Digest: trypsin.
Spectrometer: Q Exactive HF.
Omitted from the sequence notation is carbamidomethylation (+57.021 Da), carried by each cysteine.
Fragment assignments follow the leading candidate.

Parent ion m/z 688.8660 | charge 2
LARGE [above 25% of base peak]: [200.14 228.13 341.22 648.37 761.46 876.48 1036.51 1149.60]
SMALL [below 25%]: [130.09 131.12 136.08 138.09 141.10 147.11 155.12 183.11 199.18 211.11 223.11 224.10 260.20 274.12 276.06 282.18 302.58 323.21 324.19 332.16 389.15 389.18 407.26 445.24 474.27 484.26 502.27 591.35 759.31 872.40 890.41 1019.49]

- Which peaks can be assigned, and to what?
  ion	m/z
y1	147.11
y2	260.20
y3	407.26
y5	591.35
y6	648.37
y7	761.46
y8	876.48
y9	1036.51
y10	1149.60
b2	228.13
b3	341.22
y1-NH3	130.09
y9-NH3	1019.49
b2-NH3	211.11
b3-H2O	323.21
b3-NH3	324.19
a2	200.14
internal LC	274.12
internal CD	276.06
internal PSF	332.16
internal LCD	389.15
internal GPSF	389.18
internal PSFI	445.24

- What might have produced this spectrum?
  {"NLLCDLGPSFIK": "99%"}

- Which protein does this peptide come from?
  Protein kinase domain-containing protein (KK1_005003, A0A151TZG7), residues 143 to 154.

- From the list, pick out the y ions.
  y1, y2, y3, y5, y6, y7, y8, y9 and y10.

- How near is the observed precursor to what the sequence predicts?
  The calculated m/z is 688.8658, so the error is +0.3 ppm.